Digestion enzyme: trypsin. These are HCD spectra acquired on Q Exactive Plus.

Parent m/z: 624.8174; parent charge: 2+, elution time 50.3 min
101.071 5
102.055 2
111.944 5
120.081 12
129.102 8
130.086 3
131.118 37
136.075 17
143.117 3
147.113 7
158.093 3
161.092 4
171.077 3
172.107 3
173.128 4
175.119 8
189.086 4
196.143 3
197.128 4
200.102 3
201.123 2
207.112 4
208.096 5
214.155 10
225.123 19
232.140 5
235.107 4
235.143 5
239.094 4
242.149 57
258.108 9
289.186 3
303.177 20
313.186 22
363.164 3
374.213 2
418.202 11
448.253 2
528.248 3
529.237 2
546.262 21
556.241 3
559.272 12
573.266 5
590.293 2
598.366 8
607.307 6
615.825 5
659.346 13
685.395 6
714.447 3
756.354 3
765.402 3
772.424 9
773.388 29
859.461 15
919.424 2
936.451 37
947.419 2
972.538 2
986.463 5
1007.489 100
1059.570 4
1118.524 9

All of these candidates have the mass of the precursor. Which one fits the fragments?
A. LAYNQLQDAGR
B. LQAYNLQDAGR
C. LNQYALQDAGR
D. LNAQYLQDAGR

B, i.e. LQAYNLQDAGR. b and y ions matched: 7 for A, 12 for B, 7 for C and 7 for D.

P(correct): 99%
Matched peaks: imm Q (101.071), imm Y (136.075), y1-17 (158.093), internal QA-28 (172.107), y1 (175.119), internal QA (200.102), internal AY-28 (207.112), a2 (214.155), b2-17 (225.123), y2 (232.140), internal AY (235.107), b2 (242.149), y3 (303.177), b3 (313.186), internal QAY (363.164), y4 (418.202), y5-18 (528.248), y5-17 (529.237), y5 (546.262), y10-18(2+) (559.272), b5-17 (573.266), b5 (590.293), y6 (659.346), y7-17 (756.354), y7 (773.388), y8-17 (919.424), y8 (936.451), y9 (1007.489), y10-17 (1118.524)